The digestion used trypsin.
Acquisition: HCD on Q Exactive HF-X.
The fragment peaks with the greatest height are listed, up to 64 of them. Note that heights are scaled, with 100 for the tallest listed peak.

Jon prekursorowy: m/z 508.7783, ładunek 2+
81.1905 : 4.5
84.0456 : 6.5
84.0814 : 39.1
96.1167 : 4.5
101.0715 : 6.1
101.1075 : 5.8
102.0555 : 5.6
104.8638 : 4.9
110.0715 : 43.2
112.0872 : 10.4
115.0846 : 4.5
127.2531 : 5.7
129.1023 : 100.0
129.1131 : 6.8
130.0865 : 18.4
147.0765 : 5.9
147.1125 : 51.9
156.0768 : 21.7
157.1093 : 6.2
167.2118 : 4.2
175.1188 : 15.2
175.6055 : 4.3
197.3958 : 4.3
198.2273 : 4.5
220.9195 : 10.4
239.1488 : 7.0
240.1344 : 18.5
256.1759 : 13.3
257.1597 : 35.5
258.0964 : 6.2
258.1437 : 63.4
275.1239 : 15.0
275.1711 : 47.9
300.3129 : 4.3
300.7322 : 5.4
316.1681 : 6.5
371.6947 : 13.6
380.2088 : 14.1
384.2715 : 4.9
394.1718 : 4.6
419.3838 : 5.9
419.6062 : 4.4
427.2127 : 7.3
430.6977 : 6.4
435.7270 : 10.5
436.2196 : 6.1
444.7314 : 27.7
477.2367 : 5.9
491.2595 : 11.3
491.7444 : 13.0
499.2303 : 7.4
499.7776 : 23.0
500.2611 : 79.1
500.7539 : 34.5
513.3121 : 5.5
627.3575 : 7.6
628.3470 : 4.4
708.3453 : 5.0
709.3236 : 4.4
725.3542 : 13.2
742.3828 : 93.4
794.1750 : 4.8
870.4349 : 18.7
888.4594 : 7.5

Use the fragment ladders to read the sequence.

Precursor: m/z 508.7783; charge: 2+; neutral mass: 1015.542 Da.

b-ion series, N-terminus onward, starting at 1.007 (a proton):
b2 256.1759: +255.1686 = a mass that would fit R + V
b3 384.2715: +128.0956 = K
b4 513.3121: +129.0406 = E
b5 627.3575: +114.0454 = N
b6 742.3828: +115.0253 = D
b7 870.4349: +128.0521 = Q
End of the b ladder to MH+ - H2O: 128.10 = K

Putting the steps together: [gap 255.1686]KENDQK. This is not a full sequence.

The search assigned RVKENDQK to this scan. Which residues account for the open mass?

255.1686 Da is RV, whose residues add up to 255.170.
Whole peptide: calculated 1015.541 Da, measured 1015.542.

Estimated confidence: 99%
Identified fragments:
ion	m/z
y1-H2O	129.1023
b6	742.3828
precursor-NH3 2+	500.2611
y2-NH3	258.1437
y1	147.1125
y2	275.1711
immonium K-NH3	84.0814
b4 2+	257.1597
b7	870.4349
y1-NH3	130.0865
b6 2+	371.6947
b2	256.1759
b6-NH3	725.3542
b7 2+	435.7270
immonium R-NH3	112.0872
b5	627.3575
b7-NH3 2+	427.2127
b2-NH3	239.1488
a1	129.1131
immonium E-H2O	84.0456
immonium Q	101.0715
immonium K	101.1075
immonium E	102.0555
b4	513.3121
b3	384.2715